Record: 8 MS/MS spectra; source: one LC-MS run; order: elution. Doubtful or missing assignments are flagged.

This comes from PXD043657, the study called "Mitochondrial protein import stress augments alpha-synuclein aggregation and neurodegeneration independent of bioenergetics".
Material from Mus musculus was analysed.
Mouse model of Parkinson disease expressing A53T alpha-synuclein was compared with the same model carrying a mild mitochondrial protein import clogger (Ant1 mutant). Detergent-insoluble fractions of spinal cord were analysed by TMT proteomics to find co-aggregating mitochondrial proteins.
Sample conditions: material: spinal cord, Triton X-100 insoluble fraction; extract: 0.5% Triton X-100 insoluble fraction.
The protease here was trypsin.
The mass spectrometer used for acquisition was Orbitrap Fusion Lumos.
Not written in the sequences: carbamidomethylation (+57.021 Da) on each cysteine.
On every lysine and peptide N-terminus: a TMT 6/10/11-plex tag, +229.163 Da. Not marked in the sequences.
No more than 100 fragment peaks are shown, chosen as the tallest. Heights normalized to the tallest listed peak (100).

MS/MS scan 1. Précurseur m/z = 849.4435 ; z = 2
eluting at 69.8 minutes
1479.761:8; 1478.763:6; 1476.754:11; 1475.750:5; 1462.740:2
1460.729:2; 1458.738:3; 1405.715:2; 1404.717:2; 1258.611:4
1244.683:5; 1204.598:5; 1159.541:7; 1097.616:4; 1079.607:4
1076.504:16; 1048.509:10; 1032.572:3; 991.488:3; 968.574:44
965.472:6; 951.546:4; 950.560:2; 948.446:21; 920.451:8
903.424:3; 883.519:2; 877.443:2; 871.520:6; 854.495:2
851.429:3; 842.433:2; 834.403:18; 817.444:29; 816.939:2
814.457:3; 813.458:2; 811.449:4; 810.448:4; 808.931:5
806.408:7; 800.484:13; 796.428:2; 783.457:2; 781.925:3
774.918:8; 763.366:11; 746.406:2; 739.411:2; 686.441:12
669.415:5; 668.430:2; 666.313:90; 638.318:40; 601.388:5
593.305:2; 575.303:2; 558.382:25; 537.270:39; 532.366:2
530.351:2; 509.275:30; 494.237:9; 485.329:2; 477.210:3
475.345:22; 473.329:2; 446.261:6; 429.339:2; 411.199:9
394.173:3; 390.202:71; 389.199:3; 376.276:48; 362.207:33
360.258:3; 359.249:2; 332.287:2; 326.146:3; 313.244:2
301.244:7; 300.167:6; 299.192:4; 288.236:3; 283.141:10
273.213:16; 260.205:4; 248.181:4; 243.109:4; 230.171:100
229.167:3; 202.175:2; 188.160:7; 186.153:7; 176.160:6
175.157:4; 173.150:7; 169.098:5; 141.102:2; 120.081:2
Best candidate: CFEPANQM[Oxidation]VK
How sure: very strong, 99%
PTMs: oxidation on M8
Calculated mass: 1696.8682 Da
Mass error: +2.5 ppm
Peptide ends: one end was not made by the enzyme
Assigned peaks: 120.081 -> imm F; 141.102 -> internal-PA-CO; 169.098 -> internal-PA; 230.171 -> tag ion; 243.109 -> internal-NQ; 283.141 -> internal-PAN; 359.249 -> y1-NH3; 362.207 -> a1; 376.276 -> y1; 390.202 -> b1; 411.199 -> internal-PANQ; 475.345 -> y2; 509.275 -> a2; 537.270 -> b2; 558.382 -> y3-CH4SO; 638.318 -> a3; 666.313 -> b3; 686.441 -> y4-CH4SO; 763.366 -> b4; 800.484 -> y5-CH4SO; 806.408 -> a5; 817.444 -> precursor-CH4SO(2+); 834.403 -> b5; 871.520 -> y6-CH4SO; 920.451 -> a6; 948.446 -> b6; 968.574 -> y7-CH4SO; 1032.572 -> y7; 1048.509 -> a7; 1076.504 -> b7; 1097.616 -> y8-CH4SO; 1159.541 -> b8-CH4SO; 1244.683 -> y9-CH4SO; 1258.611 -> b9-CH4SO

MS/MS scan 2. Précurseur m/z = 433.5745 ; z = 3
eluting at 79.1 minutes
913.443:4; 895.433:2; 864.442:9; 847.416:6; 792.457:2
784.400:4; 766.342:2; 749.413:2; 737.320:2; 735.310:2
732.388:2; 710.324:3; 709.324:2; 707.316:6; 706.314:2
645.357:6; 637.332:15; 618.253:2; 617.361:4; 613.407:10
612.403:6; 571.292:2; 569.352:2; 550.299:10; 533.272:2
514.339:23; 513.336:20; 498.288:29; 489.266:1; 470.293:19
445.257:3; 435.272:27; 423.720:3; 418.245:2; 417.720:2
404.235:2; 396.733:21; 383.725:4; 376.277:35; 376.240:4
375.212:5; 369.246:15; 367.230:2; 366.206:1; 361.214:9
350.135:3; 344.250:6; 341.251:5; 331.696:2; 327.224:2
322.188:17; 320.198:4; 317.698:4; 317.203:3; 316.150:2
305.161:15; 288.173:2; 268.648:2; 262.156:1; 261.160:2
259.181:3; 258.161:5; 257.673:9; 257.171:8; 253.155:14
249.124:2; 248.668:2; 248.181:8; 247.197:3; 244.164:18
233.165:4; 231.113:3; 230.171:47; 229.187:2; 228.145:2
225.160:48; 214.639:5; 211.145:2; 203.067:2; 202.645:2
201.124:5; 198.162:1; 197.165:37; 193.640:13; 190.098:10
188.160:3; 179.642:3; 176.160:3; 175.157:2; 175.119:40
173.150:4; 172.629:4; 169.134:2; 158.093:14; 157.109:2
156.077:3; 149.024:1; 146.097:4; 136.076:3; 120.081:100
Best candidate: REFSDFLR
How sure: moderate, 65%
Other candidates: REFSDLFR (very weak, 30%)
The order of two neighbouring residues is in doubt.
Assigned peaks for the first candidate: 120.081 -> imm F; 157.109 -> y1-H2O; 158.093 -> y1-NH3; 175.119 -> y1; 193.640 -> b1(2+); 230.171 -> tag ion; 258.161 -> b2(2+); 331.696 -> b3(2+); 350.135 -> internal-FSD; 366.206 -> b4-H2O(2+); 375.212 -> b4(2+); 418.245 -> y3-NH3; 423.720 -> b5-H2O(2+); 435.272 -> y3; 498.288 -> b2-NH3; 533.272 -> y4-NH3; 550.299 -> y4; 637.332 -> y5; 645.357 -> b3-NH3; 732.388 -> b4-NH3; 749.413 -> b4; 784.400 -> y6; 847.416 -> b5-NH3; 864.442 -> b5; 895.433 -> y7-H2O; 913.443 -> y7

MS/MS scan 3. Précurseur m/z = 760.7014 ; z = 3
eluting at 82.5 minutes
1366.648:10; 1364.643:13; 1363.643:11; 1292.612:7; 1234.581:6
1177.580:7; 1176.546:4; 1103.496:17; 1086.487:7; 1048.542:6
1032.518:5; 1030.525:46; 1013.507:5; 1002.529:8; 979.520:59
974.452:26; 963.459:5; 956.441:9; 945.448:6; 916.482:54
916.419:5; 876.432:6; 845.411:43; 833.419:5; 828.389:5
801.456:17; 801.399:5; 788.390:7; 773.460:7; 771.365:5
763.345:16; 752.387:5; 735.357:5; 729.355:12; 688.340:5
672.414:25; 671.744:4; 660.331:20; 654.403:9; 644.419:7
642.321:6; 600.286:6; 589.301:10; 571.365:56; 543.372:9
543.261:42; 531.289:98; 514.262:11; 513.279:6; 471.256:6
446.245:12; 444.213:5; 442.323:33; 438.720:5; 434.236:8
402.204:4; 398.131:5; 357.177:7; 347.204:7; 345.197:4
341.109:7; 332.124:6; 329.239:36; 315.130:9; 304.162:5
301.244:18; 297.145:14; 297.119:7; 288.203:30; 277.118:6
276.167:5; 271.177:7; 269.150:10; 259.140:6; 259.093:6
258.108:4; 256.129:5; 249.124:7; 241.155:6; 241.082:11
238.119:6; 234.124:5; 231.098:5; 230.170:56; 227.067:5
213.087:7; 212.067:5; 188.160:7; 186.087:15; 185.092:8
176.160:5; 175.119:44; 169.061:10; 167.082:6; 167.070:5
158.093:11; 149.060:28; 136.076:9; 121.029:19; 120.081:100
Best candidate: VLETEN[Deamidated]NFEEGQEPSATR
How sure: very strong, 98%
PTMs: deamidation on N6
Calculated mass: 2279.0756 Da
Mass error: +2.9 ppm
Protein: Microtubule-actin cross-linking factor 1, isoforms 1/2/3/4 (Macf1, Q9QXZ0)
Protein positions: 3911-3928
Assigned peaks: 120.081 -> imm F; 158.093 -> y1-NH3; 167.082 -> internal-PS-H2O; 175.119 -> y1; 185.092 -> internal-PS; 186.087 -> internal-GQ; 213.087 -> internal-ET-H2O; 230.170 -> tag ion; 231.098 -> internal-ET; 238.119 -> internal-PSA-H2O; 241.082 -> internal-EE-H2O; 249.124 -> internal-FE-CO; 256.129 -> internal-PSA; 258.108 -> internal-QE; 259.093 -> internal-EE; 259.140 -> y2-NH3; 276.167 -> y2; 277.118 -> internal-FE; 297.119 -> internal-EGQ-H2O; 301.244 -> a1; 315.130 -> internal-EGQ; 329.239 -> b1; 347.204 -> y3; 357.177 -> internal-PSAT; 434.236 -> y4; 442.323 -> b2; 513.279 -> y5-H2O; 514.262 -> y5-NH3; 531.289 -> y5; 543.372 -> a3; 571.365 -> b3; 642.321 -> y6-H2O; 644.419 -> a4; 654.403 -> b4-H2O; 660.331 -> y6; 672.414 -> b4; 771.365 -> y7-NH3; 773.460 -> a5; 788.390 -> y7; 801.456 -> b5; 828.389 -> y8-NH3; 845.411 -> y8; 916.482 -> b6; 956.441 -> y9-H2O; 974.452 -> y9; 1002.529 -> a7; 1013.507 -> b7-NH3; 1030.525 -> b7; 1103.496 -> y10

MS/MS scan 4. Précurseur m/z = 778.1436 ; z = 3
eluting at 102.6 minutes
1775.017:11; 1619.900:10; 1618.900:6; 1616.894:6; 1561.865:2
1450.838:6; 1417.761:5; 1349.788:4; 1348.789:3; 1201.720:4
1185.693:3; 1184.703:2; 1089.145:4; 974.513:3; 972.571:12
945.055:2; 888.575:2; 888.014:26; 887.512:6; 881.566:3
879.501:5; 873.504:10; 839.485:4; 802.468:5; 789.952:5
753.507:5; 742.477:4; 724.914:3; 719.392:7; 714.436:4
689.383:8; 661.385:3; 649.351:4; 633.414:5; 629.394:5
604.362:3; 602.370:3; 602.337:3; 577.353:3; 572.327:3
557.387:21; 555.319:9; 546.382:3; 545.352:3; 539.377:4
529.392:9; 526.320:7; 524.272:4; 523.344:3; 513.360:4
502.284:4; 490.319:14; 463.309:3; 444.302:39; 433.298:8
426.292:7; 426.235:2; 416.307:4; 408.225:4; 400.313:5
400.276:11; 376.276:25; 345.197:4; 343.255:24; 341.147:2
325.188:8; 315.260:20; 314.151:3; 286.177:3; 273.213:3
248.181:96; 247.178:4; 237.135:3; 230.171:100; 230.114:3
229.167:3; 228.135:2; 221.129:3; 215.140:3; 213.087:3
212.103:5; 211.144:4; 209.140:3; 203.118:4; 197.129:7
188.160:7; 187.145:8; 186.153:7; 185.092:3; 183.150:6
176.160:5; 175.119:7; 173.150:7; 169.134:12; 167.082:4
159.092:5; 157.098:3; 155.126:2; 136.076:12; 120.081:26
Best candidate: ITIPVQTFSNLQIRGGK via the M+2 peak
How sure: very strong, 98%
PTMs: only the fixed ones
Calculated mass: 2329.3887 Da
Protein: Isoform 2 of Glial fibrillary acidic protein (Gfap, P03995-2)
Protein positions: 374-390
Assigned peaks: 120.081 -> imm F; 230.171 -> tag ion; 315.260 -> a1; 325.188 -> internal-PVQ; 343.255 -> b1; 376.276 -> y1; 416.307 -> a2; 426.235 -> internal-PVQT; 426.292 -> b2-H2O; 433.298 -> y2; 444.302 -> b2; 490.319 -> y3; 529.392 -> a3; 539.377 -> b3-H2O; 557.387 -> b3; 629.394 -> y4-NH3; 742.477 -> y5-NH3; 753.507 -> b5; 881.566 -> b6; 887.512 -> y14(2+); 888.014 -> y14(2+) iso1; 1184.703 -> y9-NH3; 1201.720 -> y9; 1348.789 -> y10; 1349.788 -> y10 iso1

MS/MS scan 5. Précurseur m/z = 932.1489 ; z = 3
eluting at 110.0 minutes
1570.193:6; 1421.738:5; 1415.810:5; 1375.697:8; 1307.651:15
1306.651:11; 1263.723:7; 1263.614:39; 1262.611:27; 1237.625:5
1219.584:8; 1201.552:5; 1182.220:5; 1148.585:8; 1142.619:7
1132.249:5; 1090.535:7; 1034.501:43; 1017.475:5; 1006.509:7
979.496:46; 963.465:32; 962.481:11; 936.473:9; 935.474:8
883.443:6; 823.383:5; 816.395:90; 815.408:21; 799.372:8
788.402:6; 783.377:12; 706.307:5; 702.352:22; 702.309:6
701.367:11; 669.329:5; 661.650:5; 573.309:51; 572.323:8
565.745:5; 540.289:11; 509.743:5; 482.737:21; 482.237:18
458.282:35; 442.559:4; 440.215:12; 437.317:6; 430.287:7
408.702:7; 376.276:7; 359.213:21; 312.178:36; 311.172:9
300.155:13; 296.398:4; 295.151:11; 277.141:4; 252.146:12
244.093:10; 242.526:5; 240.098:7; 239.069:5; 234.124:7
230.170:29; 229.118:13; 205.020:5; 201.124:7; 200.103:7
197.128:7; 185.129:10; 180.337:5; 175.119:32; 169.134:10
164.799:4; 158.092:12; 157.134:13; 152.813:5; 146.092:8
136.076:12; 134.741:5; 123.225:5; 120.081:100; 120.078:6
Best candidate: EVN[Deamidated]ENFAIDLIAQQPVNEVEHR
How sure: strong, 95%
PTMs: deamidation on N3
Calculated mass: 2793.4136 Da
Mass error: +4.0 ppm
Protein: NADH dehydrogenase [ubiquinone] iron-sulfur protein 6, mitochondrial (Ndufs6, P52503)
Protein positions: 54-75
Assigned peaks: 120.081 -> imm F; 157.134 -> internal-AI-CO; 158.092 -> y1-NH3; 169.134 -> internal-PV-CO; 175.119 -> y1; 185.129 -> internal-AI; 197.128 -> internal-PV; 200.103 -> internal-AQ; 201.124 -> internal-ID-CO; 229.118 -> internal-ID; 230.170 -> tag ion; 244.093 -> internal-EN; 295.151 -> y2-NH3; 300.155 -> internal-AID; 311.172 -> internal-PVN; 312.178 -> y2; 359.213 -> b1; 430.287 -> a2; 440.215 -> internal-PVNE; 458.282 -> b2; 540.289 -> y4; 573.309 -> b3; 669.329 -> y5; 701.367 -> y12-H2O(2+); 702.352 -> b4; 783.377 -> y6; 788.402 -> a5; 799.372 -> b5-NH3; 816.395 -> b5; 935.474 -> a6; 936.473 -> a6 iso1; 963.465 -> b6; 979.496 -> y8; 1006.509 -> a7; 1017.475 -> b7-NH3; 1034.501 -> b7; 1090.535 -> y9-NH3; 1262.611 -> b9; 1263.614 -> b9 iso1; 1306.651 -> y11; 1307.651 -> y11 iso1; 1375.697 -> b10

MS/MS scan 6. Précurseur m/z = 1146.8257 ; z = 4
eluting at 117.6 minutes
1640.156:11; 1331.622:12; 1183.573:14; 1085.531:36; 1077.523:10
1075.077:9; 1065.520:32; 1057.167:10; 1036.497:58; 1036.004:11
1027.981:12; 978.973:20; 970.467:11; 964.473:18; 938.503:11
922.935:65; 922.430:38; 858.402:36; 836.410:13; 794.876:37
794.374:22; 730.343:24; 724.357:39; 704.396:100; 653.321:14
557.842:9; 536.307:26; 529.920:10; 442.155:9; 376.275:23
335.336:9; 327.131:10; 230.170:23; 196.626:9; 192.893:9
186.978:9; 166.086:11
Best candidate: EWYQQTHEQQQQLNVLVLASSSTVVM[Oxidation]QDESFPACK via the M+1 peak
How sure: strong, 85%
Other candidates: something unlisted (very weak, 15%)
PTMs: oxidation on M26
Calculated mass: 4582.2514 Da
Protein: Microtubule-associated protein 1A (Map1a, Q9QYR6)
Protein positions: 2739-2773
Assigned peaks: 230.170 -> tag ion; 376.275 -> y1; 536.307 -> y2; 704.396 -> y4; 730.343 -> b9(2+); 794.374 -> b10(2+); 794.876 -> b10(2+) iso1; 836.410 -> b4; 858.402 -> b11(2+); 922.430 -> b12(2+); 922.935 -> b12(2+) iso1; 938.503 -> y6; 964.473 -> b5; 970.467 -> b13-NH3(2+); 978.973 -> b13(2+); 1036.004 -> b14(2+); 1036.497 -> b14(2+) iso1; 1065.520 -> b6; 1085.531 -> b15(2+); 1331.622 -> b8

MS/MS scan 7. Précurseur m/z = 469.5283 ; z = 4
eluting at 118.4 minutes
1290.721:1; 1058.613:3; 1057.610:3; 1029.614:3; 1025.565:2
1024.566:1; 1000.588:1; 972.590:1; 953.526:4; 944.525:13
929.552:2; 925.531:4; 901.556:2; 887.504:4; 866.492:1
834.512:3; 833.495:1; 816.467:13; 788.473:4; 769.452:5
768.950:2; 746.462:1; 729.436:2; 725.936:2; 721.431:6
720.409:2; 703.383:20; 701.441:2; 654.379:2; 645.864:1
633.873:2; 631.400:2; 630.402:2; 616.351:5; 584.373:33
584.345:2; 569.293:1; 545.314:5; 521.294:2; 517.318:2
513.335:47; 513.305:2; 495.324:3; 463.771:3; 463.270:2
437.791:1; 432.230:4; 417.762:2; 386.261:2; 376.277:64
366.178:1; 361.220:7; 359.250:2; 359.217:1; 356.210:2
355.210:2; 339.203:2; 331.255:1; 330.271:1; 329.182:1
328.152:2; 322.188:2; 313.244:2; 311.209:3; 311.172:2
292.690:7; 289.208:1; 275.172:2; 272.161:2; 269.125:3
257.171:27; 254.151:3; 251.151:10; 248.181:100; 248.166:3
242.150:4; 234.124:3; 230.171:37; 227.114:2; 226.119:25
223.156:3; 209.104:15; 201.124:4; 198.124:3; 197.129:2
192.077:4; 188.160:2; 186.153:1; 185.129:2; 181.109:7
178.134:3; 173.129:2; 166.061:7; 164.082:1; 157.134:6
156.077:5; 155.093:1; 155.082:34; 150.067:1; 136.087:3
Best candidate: PGALSALSDLHAHK
How sure: strong, 90%
PTMs: only the fixed ones
Calculated mass: 1874.0780 Da
Mass error: +3.3 ppm
Peptide ends: one end was not made by the enzyme
Assigned peaks: 230.171 -> tag ion; 242.150 -> internal-GAL; 254.151 -> internal-ALS-H2O; 257.171 -> y2(2+); 272.161 -> internal-ALS; 292.690 -> y3(2+); 322.188 -> internal-LHA; 329.182 -> internal-GALS; 359.250 -> y1-NH3; 361.220 -> y4(2+); 366.178 -> internal-DLH; 376.277 -> y1; 417.762 -> y5(2+); 495.324 -> y2-H2O; 513.335 -> y2; 584.373 -> y3; 721.431 -> y4; 834.512 -> y5

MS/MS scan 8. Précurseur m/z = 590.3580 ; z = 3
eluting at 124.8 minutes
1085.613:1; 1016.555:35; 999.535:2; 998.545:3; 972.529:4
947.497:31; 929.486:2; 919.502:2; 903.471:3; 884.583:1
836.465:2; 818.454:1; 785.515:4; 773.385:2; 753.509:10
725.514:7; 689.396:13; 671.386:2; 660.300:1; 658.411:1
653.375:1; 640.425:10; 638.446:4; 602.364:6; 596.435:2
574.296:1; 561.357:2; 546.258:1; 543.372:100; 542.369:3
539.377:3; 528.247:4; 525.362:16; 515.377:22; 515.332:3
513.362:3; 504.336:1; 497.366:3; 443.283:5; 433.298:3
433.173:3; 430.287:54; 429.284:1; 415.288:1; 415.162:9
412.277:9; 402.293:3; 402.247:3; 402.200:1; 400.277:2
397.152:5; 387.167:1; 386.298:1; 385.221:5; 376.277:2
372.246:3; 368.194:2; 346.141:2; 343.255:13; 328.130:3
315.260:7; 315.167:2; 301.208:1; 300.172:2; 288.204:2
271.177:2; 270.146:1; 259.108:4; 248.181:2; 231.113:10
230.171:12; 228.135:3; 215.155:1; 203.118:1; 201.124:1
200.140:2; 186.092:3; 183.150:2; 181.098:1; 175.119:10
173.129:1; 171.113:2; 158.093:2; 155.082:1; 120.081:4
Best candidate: ISLPLPT[Dehydrated]FSSLNLR
How sure: strong, 85%
Other candidates: something unlisted (very weak, 15%)
PTMs: dehydration on T7
Calculated mass: 1768.0450 Da
Mass error: +4.1 ppm
Protein: Vimentin (Vim, P20152)
Protein positions: 411-424
Assigned peaks: 120.081 -> imm F; 158.093 -> y1-NH3; 173.129 -> internal-SL-CO; 175.119 -> y1; 181.098 -> internal-PT[Dehydrated]; 200.140 -> internal-LN-CO; 201.124 -> internal-SL; 203.118 -> internal-T[Dehydrated]F-CO; 228.135 -> internal-LN; 230.171 -> tag ion; 231.113 -> internal-T[Dehydrated]F; 271.177 -> y2-NH3; 288.204 -> y2; 315.167 -> internal-SLN; 315.260 -> a1; 343.255 -> b1; 385.221 -> y3-NH3; 402.200 -> internal-SSLN; 402.247 -> y3; 402.293 -> a2; 412.277 -> b2-H2O; 430.287 -> b2; 515.332 -> y4; 515.377 -> a3; 525.362 -> b3-H2O; 543.372 -> b3; 602.364 -> y5; 640.425 -> b4; 671.386 -> y6-H2O; 689.396 -> y6; 725.514 -> a5; 753.509 -> b5; 818.454 -> y7-H2O; 836.465 -> y7; 919.502 -> y8; 998.545 -> y9-H2O; 999.535 -> y9-NH3; 1016.555 -> y9